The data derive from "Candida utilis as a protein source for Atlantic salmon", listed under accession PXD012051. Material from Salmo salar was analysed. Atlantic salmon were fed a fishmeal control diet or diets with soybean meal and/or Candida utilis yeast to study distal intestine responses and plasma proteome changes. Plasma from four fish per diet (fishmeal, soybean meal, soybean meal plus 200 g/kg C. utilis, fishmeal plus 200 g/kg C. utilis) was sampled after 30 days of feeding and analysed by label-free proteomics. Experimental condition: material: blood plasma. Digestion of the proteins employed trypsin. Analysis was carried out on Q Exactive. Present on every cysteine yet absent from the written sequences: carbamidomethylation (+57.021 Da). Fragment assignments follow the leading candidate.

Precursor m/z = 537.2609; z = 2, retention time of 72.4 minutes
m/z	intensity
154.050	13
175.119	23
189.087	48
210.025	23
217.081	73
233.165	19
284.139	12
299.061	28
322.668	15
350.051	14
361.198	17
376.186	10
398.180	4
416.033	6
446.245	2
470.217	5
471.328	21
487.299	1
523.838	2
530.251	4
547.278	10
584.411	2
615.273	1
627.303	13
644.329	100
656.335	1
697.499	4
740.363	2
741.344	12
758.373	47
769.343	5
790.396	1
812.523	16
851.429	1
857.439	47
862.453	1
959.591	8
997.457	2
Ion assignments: 175.119 [y1]; 361.198 [y2]; 547.278 [y3]; 644.329 [y4]; 322.668 [y4^2]; 758.373 [y5]; 857.439 [y6]; 217.081 [b2]; 530.251 [y3-NH3]; 627.303 [y4-NH3]; 741.344 [y5-NH3]; 189.087 [a2]; 284.139 [PW internal]; 398.180 [NPW internal]; 470.217 [PWW internal]
Proposed sequence: SEVNPWWR, probability 99%
Modifications: none
Formula: C50H68N14O13
Mass error: -1.7 ppm
Matched intensity: 70%
Source protein: Uncharacterized protein isoform X1 (LOC106605344, A0A1S3RWS0)
Protein positions: 227-234
Protein's organism: Salmo salar
Precursor neutral mass: 1072.507 Da